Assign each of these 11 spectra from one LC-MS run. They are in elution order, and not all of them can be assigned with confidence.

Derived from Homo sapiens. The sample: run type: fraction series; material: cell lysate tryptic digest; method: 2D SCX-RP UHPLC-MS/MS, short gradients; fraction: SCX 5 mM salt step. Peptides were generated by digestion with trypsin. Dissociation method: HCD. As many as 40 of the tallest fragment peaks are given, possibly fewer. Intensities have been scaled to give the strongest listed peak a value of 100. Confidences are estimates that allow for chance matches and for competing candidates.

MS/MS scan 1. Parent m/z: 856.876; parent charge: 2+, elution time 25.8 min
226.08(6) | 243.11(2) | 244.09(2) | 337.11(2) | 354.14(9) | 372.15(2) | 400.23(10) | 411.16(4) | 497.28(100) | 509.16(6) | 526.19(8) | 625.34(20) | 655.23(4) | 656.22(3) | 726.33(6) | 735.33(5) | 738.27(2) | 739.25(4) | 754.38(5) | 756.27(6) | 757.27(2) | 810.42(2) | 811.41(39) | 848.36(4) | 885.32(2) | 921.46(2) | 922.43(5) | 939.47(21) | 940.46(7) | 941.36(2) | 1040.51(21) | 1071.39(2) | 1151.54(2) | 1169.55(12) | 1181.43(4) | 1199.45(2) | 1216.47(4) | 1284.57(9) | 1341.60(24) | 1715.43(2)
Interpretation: ENQGDETQGQ[+0.9840]QPPQR
Confidence in the match: probable, 95%
Explained intensity: 91%; Backbone bonds with an ion: 11 of 14
Labelled peaks:
400.23,y3
497.28,y4
625.34,y5
754.38,y6
811.41,y7
939.47,y8
1040.51,y9
1169.55,y10
1284.57,y11
1341.60,y12
735.33,y13(2+)
244.09,b2
372.15,b3
1216.47,b11
922.43,y8-17
1151.54,y10-18
726.33,y13-18(2+)
226.08,b2-18
354.14,b3-18
411.16,b4-18
526.19,b5-18
655.23,b6-18
756.27,b7-18
757.27,b7-17
885.32,b8-17
941.36,b9-18
1071.39,b10-17
1199.45,b11-17
848.36,parent-17(2+)
243.11,internal NQ

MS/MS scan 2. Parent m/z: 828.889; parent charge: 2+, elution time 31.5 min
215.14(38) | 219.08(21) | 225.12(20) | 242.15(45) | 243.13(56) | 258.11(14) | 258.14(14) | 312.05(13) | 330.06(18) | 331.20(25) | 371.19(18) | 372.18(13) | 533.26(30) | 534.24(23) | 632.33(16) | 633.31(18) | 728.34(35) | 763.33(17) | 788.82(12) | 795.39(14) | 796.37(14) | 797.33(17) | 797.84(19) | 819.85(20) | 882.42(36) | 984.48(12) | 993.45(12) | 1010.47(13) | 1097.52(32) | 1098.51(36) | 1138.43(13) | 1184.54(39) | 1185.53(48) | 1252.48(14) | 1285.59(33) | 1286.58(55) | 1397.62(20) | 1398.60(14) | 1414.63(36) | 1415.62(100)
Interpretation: LQETSSQSYVEEQK at M+1
Confidence in the match: likely, 80%
Lower-ranked matches: LQETSSQ[+0.9840]SYVEEQK (unlikely, 10%)
Labelled peaks (first sequence):
533.26,y4
632.33,y5
795.39,y6
882.42,y7
1010.47,y8
1097.52,y9
1184.54,y10
1285.59,y11
1414.63,y12
242.15,b2
371.19,b3
258.14,y2-17
993.45,y8-17
1397.62,y12-17
763.33,y13-17(2+)
225.12,b2-17

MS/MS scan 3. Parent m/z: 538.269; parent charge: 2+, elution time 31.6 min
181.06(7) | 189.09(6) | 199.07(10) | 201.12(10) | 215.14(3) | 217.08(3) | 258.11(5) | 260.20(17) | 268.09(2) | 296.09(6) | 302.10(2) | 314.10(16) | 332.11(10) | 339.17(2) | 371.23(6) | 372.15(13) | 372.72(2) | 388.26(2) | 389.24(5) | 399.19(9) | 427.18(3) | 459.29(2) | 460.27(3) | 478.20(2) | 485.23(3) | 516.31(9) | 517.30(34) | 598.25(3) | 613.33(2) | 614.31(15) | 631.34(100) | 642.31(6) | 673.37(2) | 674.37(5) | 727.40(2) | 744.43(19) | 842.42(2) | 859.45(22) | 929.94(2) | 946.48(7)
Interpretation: ESDLNGAQ[+0.9840]IK
Confidence in the match: likely, 80%
Lower-ranked matches: ESDLN[+0.9840]GAQIK (unlikely, 15%)
Labelled peaks (first sequence):
260.20,y2
389.24,y3
460.27,y4
517.30,y5
631.34,y6
744.43,y7
372.72,y7(2+)
859.45,y8
946.48,y9
217.08,b2
332.11,b3
371.23,y3-18
614.31,y6-17
727.40,y7-17
842.42,y8-17
199.07,b2-18
314.10,b3-18
427.18,b4-18
598.25,b6-18
189.09,a2
258.11,internal GAQ[+0.9840]
372.15,internal NGAQ[+0.9840]

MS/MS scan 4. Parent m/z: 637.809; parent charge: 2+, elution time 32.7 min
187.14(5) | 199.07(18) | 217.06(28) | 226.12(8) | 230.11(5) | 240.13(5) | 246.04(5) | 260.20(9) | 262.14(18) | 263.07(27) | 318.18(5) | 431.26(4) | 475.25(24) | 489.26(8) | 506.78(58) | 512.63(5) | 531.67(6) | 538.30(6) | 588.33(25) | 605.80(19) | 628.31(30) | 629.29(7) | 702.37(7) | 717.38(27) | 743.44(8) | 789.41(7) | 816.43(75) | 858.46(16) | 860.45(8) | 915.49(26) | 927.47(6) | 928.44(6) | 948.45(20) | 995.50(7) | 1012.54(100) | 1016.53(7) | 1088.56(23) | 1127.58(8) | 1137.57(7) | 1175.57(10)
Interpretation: M[+15.9949]DPVNNINVDK
Confidence in the match: confident, 99%
Explained intensity: 61%; Backbone bonds with an ion: 8 of 10
Labelled peaks:
262.14,y2
475.25,y4
588.33,y5
702.37,y6
816.43,y7
915.49,y8
1012.54,y9
506.78,y9(2+)
1127.58,y10
263.07,b2
995.50,y9-17
199.07,b2-64
605.80,parent-64(2+)
629.29,parent-17(2+)
538.30,internal PVNNI

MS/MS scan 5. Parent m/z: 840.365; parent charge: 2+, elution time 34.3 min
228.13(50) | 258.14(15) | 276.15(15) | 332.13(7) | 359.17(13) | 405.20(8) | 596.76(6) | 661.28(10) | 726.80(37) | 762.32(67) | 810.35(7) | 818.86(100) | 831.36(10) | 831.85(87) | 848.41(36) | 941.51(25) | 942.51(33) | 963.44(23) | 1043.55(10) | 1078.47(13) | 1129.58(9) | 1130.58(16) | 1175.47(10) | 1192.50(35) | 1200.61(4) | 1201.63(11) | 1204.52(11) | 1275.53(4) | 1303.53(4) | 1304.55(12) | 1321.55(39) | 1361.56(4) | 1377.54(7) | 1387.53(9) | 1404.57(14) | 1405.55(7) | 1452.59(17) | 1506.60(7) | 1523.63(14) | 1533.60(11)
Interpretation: [+43.0058]-IAMENDDGRTEEEK
Confidence in the match: confident, 99%
Explained intensity: 66%; Backbone bonds with an ion: 10 of 13
Labelled peaks:
276.15,y2
405.20,y3
848.41,y7
963.44,y8
1078.47,y9
1192.50,y10
596.76,y10(2+)
1321.55,y11
661.28,y11(2+)
1452.59,y12
726.80,y12(2+)
1523.63,y13
762.32,y13(2+)
228.13,b2
359.17,b3
1275.53,b11
1404.57,b12
1533.60,b13
258.14,y2-18
1303.53,y11-18
1506.60,y13-17
831.36,parent-18(2+)
831.85,parent-17(2+)
332.13,internal AME

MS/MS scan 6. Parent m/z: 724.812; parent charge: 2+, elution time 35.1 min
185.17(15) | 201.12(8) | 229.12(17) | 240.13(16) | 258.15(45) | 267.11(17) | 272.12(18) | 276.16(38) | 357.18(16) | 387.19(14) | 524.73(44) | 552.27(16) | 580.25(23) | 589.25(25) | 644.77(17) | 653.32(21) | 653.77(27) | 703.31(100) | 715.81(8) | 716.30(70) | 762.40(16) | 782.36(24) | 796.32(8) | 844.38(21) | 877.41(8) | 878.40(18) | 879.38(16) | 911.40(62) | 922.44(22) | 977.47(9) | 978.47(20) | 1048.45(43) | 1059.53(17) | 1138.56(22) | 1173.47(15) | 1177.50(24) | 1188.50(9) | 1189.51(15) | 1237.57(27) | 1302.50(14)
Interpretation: [+43.0058]-VEEHEETFEEK
Confidence in the match: confident, 99%
Explained intensity: 59%; Backbone bonds with an ion: 9 of 10
Labelled peaks:
276.16,y2
552.27,y4
653.32,y5
782.36,y6
911.40,y7
1048.45,y8
524.73,y8(2+)
1177.50,y9
589.25,y9(2+)
653.77,y10(2+)
272.12,b2
796.32,b6
1173.47,b9
1302.50,b10
258.15,y2-18
387.19,y3-18
580.25,y9-18(2+)
644.77,y10-18(2+)
715.81,parent-18(2+)
716.30,parent-17(2+)
267.11,internal EH

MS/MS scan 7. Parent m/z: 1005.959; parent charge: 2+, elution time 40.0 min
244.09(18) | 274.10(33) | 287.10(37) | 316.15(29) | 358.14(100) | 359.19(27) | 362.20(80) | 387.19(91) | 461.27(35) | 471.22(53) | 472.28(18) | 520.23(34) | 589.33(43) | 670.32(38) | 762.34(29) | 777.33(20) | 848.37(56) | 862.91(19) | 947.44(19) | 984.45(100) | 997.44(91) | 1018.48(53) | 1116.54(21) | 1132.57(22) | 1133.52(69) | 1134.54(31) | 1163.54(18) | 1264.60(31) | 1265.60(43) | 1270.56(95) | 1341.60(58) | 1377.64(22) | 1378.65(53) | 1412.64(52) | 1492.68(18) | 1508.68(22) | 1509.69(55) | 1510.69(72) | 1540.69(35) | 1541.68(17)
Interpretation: [+43.0058]-NEAIQAAHDAVAQEGQC[+57.0215]R
Confidence in the match: confident, 99%
Explained intensity: 46%; Backbone bonds with an ion: 11 of 17
Labelled peaks:
520.23,y4
777.33,y6
848.37,y7
947.44,y8
1018.48,y9
1270.56,y11
1341.60,y12
1412.64,y13
1540.69,y14
862.91,y16(2+)
287.10,b2
358.14,b3
471.22,b4
670.32,b6
1163.54,b11
762.34,y14-17(2+)
997.44,parent-17(2+)

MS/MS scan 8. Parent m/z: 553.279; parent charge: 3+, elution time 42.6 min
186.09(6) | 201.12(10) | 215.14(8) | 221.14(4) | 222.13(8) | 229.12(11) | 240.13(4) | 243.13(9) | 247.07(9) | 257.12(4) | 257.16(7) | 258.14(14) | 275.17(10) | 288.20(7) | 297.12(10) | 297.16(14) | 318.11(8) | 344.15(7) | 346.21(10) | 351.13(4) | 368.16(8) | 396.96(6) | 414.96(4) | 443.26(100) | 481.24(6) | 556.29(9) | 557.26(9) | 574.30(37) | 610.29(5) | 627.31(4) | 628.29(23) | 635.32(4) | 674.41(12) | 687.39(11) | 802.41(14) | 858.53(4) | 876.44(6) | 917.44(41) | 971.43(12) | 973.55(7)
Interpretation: LEQGQ[+0.9840]AIDDLMPAQK
Confidence in the match: possible, 55%
Lower-ranked matches: LEQ[+0.9840]GQAIDDLMPAQK (possible, 45%)
Labelled peaks (first sequence):
275.17,y2
346.21,y3
443.26,y4
222.13,y4(2+)
574.30,y5
687.39,y6
802.41,y7
917.44,y8
243.13,b2
557.26,b5
628.29,b6
971.43,b9
257.16,y2-18
258.14,y2-17
635.32,y12-18(2+)
215.14,a2
186.09,internal QG
201.12,internal ID-28
229.12,internal ID
297.16,internal PAQ
344.15,internal IDD

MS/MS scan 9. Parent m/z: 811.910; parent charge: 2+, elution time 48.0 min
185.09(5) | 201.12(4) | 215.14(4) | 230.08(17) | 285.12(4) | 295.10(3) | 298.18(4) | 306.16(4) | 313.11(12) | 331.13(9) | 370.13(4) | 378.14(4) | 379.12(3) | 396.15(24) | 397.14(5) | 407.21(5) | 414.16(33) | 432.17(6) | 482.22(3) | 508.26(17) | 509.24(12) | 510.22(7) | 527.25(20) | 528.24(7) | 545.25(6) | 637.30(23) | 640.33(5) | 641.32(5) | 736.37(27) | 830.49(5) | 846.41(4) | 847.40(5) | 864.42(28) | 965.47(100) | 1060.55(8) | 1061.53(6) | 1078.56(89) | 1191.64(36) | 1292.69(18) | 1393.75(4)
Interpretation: DNTTLLTQVQ[+0.9840]TTMR
Confidence in the match: confident, 99%
Explained intensity: 84%; Backbone bonds with an ion: 11 of 13
Labelled peaks:
306.16,y2
407.21,y3
508.26,y4
637.30,y5
736.37,y6
864.42,y7
965.47,y8
1078.56,y9
1191.64,y10
1292.69,y11
1393.75,y12
230.08,b2
331.13,b3
432.17,b4
545.25,b5
846.41,y7-18
847.40,y7-17
1060.55,y9-18
1061.53,y9-17
313.11,b3-18
414.16,b4-18
527.25,b5-18
640.33,b6-18
641.32,b6-17
215.14,internal TL

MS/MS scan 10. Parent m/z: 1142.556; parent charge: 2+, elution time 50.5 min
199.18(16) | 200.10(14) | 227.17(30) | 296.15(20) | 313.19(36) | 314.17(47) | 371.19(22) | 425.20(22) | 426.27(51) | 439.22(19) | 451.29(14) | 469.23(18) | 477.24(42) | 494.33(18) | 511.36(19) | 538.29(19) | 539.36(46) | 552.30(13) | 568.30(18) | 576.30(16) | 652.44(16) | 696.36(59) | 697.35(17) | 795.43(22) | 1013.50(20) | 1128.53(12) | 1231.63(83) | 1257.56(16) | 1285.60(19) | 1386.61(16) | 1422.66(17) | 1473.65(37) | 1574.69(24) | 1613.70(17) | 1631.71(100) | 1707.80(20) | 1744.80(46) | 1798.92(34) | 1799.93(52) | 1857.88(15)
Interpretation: LLAQLLGTSEEDSMVGTLYDK at M+1
Confidence in the match: probable, 90%
Explained intensity: 52%; Backbone bonds with an ion: 13 of 20
Labelled peaks:
425.20,y3
538.29,y4
696.36,y6
795.43,y7
1013.50,y9
1128.53,y10
1257.56,y11
1386.61,y12
1473.65,y13
1574.69,y14
1631.71,y15
1744.80,y16
1857.88,y17
426.27,b4
539.36,b5
652.44,b6
1613.70,y15-18
511.36,a5
313.19,internal LAQ

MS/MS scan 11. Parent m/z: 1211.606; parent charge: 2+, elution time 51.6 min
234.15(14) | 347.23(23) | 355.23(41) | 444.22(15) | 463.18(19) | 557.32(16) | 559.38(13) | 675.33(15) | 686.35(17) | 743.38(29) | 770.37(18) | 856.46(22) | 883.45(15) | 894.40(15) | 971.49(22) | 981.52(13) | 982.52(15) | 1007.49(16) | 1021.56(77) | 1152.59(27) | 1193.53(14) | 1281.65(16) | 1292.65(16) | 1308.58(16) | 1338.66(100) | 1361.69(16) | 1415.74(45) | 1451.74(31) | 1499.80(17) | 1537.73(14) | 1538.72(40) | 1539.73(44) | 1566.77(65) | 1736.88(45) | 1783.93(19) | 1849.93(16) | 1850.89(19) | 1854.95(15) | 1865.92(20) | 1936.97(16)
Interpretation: ILQMAEGIDIGEMPSYDLVLSK
Confidence in the match: probable, 90%
Explained intensity: 63%; Backbone bonds with an ion: 14 of 21
Labelled peaks:
234.15,y2
347.23,y3
559.38,y5
1021.56,y9
1152.59,y10
1281.65,y11
1338.66,y12
1451.74,y13
1566.77,y14
1736.88,y16
1865.92,y17
1936.97,y18
355.23,b3
557.32,b5
686.35,b6
743.38,b7
856.46,b8
971.49,b9
444.22,internal LQMA
463.18,internal PSYD
675.33,internal PSYDLV